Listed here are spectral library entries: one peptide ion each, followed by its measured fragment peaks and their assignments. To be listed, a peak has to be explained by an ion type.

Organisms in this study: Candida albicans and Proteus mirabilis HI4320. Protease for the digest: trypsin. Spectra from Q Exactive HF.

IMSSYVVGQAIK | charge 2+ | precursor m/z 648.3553
[
129.10 <14> (y1-H2O)
130.09 <16> (y1-NH3)
136.08 <30> (immonium Y)
147.11 <20> (y1)
217.14 <100> (a2)
245.13 <24> (b2)
257.12 <24> (GQA internal)
260.20 <13> (y2)
285.16 <10> (VGQ internal)
320.12 <17> (SSY-H2O internal)
331.23 <15> (y3)
332.16 <7> (b3)
338.14 <20> (SSY internal)
350.17 <6> (SYV internal)
356.19 <13> (VGQA internal)
370.21 <6> (GQAI internal)
437.20 <12> (SSYV internal)
441.28 <7> (y4-H2O)
442.27 <6> (y4-NH3)
516.31 <44> (y5)
615.38 <33> (y6)
714.45 <18> (y7)
877.51 <10> (y8)
964.54 <8> (y9)
1051.57 <22> (y10)
]
Reliability: near certain, 99%

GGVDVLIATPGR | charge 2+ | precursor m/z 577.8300
[
155.08 <7> (PG internal)
158.09 <16> (y1-NH3)
175.12 <61> (y1)
185.16 <11> (VL-CO internal)
186.12 <9> (a3)
187.11 <25> (VD-CO internal)
199.18 <12> (LI-CO internal)
213.16 <8> (VL internal)
214.12 <28> (b3)
215.10 <31> (VD internal)
227.18 <8> (LI internal)
272.13 <14> (GVD internal)
301.15 <7> (a4)
312.17 <56> (y3-NH3)
328.19 <11> (DVL internal)
329.15 <63> (b4)
329.19 <37> (y3)
400.22 <18> (a5)
413.21 <6> (y4-NH3)
428.22 <16> (b5)
430.24 <29> (y4)
483.27 <15> (y5-H2O)
501.28 <74> (y5)
614.36 <92> (y6)
709.44 <6> (y7-H2O)
727.45 <100> (y7)
826.52 <13> (y8)
941.54 <18> (y9)
]
Reliability: near certain, 99%